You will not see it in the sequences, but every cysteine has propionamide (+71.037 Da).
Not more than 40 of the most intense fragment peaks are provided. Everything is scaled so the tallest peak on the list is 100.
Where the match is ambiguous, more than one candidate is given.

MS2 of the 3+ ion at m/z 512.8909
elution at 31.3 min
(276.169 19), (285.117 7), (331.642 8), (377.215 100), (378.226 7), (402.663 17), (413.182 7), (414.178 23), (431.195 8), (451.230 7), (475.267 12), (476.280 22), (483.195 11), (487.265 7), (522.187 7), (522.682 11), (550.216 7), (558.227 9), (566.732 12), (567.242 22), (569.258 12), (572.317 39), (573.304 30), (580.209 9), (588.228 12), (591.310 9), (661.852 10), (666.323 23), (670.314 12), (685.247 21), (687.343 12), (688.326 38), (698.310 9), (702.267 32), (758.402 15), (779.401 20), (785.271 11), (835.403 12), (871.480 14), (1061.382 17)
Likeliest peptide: FEHCNFN(-nh3)DVTTR
Match confidence: 0.75
Precursor neutral mass: 1535.651 Da
Interpreted peaks: 276.169 (y2); 377.215 (y3); 476.280 (y4); 591.310 (y5); 688.326 (y6); 835.403 (y7); 414.178 (b3); 588.228 (b4); 702.267 (b5); 1061.382 (b8); 573.304 (y5-H2O); 670.314 (y6-H2O); 685.247 (b5-NH3); 522.187 (b8-H2O 2+); 522.682 (b8-NH3 2+)

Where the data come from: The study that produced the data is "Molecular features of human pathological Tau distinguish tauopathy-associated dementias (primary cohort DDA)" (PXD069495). Sample origin: Homo sapiens. Recorded for this sample: material: cerebral cortex; clinical group: chronic traumatic encephalopathy; extract: sarkosyl-insoluble fraction. The protease here was trypsin. Which instrument? timsTOF Pro.